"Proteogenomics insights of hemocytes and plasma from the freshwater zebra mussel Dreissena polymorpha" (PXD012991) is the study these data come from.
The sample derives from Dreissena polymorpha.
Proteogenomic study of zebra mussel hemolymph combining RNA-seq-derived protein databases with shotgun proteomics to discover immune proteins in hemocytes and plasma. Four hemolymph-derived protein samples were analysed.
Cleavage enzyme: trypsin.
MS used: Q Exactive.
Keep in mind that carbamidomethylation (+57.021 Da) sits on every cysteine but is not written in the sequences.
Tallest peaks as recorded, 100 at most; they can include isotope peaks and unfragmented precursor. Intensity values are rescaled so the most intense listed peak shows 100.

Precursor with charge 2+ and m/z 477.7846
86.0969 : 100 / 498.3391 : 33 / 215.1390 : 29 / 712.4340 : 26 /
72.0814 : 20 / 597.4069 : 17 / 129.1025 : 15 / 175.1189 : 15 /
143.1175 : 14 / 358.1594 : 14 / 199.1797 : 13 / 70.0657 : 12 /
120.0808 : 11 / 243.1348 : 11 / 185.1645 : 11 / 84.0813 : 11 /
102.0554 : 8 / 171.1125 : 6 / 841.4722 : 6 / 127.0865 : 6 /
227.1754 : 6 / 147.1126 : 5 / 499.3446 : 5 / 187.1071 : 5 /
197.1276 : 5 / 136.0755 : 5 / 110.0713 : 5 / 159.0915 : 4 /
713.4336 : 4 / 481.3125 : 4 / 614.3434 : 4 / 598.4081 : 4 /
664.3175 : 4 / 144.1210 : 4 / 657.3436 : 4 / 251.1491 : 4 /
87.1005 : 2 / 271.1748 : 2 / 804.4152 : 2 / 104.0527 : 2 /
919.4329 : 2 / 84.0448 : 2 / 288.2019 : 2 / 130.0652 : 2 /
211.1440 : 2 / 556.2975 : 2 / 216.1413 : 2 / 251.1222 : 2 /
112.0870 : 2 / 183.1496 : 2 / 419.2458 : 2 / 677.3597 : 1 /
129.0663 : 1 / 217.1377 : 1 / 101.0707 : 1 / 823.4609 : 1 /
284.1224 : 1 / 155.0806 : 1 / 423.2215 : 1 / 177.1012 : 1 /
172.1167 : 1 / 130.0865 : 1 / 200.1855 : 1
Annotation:
175.1189  y(1)
288.2019  y(2)
498.3391  y(4)
597.4069  y(5)
712.4340  y(6)
841.4722  y(7)
243.1348  b(2)
358.1594  b(3)
271.1748  y(2)-NH3
481.3125  y(4)-NH3
823.4609  y(7)-H2O
215.1390  a(2)
183.1496  int. PL-CO
197.1276  int. VP
199.1797  int. LL-CO
211.1440  int. PL
227.1754  int. LL
70.0657  imm P
72.0814  imm V
84.0448  imm E-H2O
86.0969  imm L/I
102.0554  imm E
112.0870  imm R-NH3
87.1005  imm L/I isotope
200.1855  int. LL-CO isotope
216.1413  a(2) isotope
499.3446  y(4) isotope
598.4081  y(5) isotope
713.4336  y(6) isotope
Top hit: LEDVPLLR (prob. 99%)
Modifications: none | Formula: C43H75N11O13 | Cleavages seen: 6 of 7 | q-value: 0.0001 | Stretches of unproven order: P5-L6